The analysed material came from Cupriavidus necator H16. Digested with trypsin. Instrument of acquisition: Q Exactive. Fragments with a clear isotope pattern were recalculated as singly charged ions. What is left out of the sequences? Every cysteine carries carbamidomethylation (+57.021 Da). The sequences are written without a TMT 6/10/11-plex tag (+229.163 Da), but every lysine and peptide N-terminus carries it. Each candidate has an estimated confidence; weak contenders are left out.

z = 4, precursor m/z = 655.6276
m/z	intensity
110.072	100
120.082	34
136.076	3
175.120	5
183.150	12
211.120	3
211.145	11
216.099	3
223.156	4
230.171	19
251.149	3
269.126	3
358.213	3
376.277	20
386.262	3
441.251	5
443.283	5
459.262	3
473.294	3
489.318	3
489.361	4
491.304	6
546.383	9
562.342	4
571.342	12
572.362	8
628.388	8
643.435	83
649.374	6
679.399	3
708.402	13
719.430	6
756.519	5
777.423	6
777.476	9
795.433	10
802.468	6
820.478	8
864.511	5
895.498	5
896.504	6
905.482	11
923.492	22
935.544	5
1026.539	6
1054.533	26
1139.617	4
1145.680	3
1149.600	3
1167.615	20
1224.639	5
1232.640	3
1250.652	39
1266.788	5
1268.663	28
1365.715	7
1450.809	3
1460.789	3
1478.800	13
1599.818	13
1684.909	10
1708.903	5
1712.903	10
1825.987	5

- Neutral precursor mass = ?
  It is 2618.481 Da, since (m/z − 1.00728) × 4 gives that value.

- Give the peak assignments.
  376.277 → y1
489.361 → y2
546.383 → y3
643.435 → y4
756.519 → y5
443.283 → b3
571.342 → b4
708.402 → b5
795.433 → b6
923.492 → b7
1054.533 → b8
1167.615 → b9
1268.663 → b10
1365.715 → b11
1478.800 → b12
562.342 → y8-H2O^2+
777.423 → b6-H2O
905.482 → b7-H2O
1149.600 → b9-H2O
1250.652 → b10-H2O
1460.789 → b12-H2O
1708.903 → b14-H2O
895.498 → a7
1026.539 → a8
1139.617 → a9
1450.809 → a12
183.150 → int. PL-CO
211.145 → int. PL
216.099 → int. SQ
223.156 → int. HI-CO
251.149 → int. HI
358.213 → int. PLF
459.262 → int. TPLF
110.072 → imm(H)
120.082 → imm(F)
230.171 → cleaved tag

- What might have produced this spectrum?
  AAAQHSQMLTPLFTHIPGLK
Confidence in the match: 99%

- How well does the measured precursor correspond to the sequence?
  The error is +1.5 ppm, given a calculated m/z of 655.6266.

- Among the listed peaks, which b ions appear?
  b3, b4, b5, b6, b7, b8, b9, b10, b11 and b12.

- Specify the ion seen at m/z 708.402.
  Ion b5 is the peak at m/z 708.402: the first 5 residues (AAAQH), charge 1+.